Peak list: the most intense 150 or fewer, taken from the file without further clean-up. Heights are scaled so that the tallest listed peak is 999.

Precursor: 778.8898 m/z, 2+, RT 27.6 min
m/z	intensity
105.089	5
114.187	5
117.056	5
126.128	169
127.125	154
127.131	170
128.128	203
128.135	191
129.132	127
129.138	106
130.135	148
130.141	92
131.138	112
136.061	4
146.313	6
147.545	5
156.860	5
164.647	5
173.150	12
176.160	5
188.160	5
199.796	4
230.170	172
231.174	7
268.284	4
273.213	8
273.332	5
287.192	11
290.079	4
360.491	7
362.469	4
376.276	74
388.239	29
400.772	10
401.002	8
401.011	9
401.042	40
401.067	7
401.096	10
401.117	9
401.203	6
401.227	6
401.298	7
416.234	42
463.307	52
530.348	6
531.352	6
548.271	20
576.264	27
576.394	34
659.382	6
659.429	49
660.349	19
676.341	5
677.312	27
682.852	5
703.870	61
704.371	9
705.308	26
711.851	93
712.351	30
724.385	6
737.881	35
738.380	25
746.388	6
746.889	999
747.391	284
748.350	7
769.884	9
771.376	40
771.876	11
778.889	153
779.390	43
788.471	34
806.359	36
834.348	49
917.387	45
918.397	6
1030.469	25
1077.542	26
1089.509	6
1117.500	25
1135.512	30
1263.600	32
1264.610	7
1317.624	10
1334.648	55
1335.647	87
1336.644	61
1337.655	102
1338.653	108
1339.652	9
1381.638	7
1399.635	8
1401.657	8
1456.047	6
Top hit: [+229.1629]-GEC[+57.0215]EEM[+15.9949]LSK[+229.1629] [0.90]
Theoretical neutral mass: 1555.7628 Da
Mass error: +1.5 ppm
Bond coverage: 8 of 8
Protein match: Multimerin-1 (Mmrn1, D4A3E0)
Taxon: Rattus norvegicus
Measured neutral mass: 1555.765 Da
Order not fixed by the main ion series: none
Ions assigned: 126.128 = tag reporter, 127.125 = tag reporter, 127.131 = tag reporter, 128.128 = tag reporter, 128.135 = tag reporter, 129.132 = tag reporter, 129.138 = tag reporter, 130.135 = tag reporter, 130.141 = tag reporter, 131.138 = tag reporter, 230.170 = whole tag, 231.174 = whole tag+i, 287.192 = b1, 376.276 = y1, 388.239 = a2, 416.234 = b2, 463.307 = y2, 548.271 = a3, 576.264 = b3, 576.394 = y3, 659.429 = y4-64, 677.312 = a4, 705.308 = b4, 746.889 = precursor-64^2, 747.391 = precursor-64^2+i, 769.884 = precursor-18^2, 778.889 = precursor^2, 779.390 = precursor^2+i, 788.471 = y5-64, 806.359 = a5, 834.348 = b5, 917.387 = b6-64, 918.397 = b6-64+i, 1030.469 = b7-64, 1077.542 = y7-64, 1117.500 = b8-64

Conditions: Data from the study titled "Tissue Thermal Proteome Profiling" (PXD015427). Sampled organism(s): Rattus norvegicus. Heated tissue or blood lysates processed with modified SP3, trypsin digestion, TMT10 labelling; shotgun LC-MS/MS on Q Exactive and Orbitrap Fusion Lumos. Peptides were produced with trypsin as the protease. Ion dissociation was performed by HCD.